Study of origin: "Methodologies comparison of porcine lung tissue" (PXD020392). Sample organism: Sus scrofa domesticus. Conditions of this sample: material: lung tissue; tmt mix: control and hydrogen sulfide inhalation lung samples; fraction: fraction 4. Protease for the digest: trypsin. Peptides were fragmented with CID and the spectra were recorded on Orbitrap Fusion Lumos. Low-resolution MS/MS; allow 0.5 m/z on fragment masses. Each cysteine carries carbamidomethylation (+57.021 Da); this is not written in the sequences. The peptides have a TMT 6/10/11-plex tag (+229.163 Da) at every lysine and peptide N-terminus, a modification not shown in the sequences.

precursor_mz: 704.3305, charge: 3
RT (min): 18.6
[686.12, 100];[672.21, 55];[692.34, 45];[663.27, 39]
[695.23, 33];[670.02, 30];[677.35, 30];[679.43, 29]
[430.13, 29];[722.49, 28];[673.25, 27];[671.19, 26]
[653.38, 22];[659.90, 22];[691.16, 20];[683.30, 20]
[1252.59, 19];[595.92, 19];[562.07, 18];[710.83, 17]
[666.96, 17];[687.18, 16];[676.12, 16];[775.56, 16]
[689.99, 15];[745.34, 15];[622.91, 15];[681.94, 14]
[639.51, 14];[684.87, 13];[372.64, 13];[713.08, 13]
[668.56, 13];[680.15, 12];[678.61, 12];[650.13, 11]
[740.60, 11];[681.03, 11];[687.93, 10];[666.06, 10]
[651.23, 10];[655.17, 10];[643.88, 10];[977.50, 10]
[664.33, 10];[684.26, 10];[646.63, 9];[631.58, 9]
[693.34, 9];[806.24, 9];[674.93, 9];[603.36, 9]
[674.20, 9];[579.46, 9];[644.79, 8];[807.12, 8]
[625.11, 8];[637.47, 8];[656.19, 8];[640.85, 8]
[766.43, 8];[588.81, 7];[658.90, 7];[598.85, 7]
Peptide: RNEDDSETEDEGEK
Match confidence: 90%
Molecular formula: C78[13C]8H137N21[15N]2O38
Theoretical neutral mass: 2109.9704 Da
Precursor mass error: -0.3 ppm
Share of listed intensity explained: 16%
Bond coverage: 6 of 13
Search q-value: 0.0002
Neutral mass: 2109.970 Da
Assignments:
372.64 b4^2
430.13 b5^2
562.07 y3
588.81 b8^2
653.38 b9^2
691.16 y4
710.83 b10^2
766.43 b11-H2O^2
775.56 b11^2
806.24 y5 or y12^2
1252.59 y9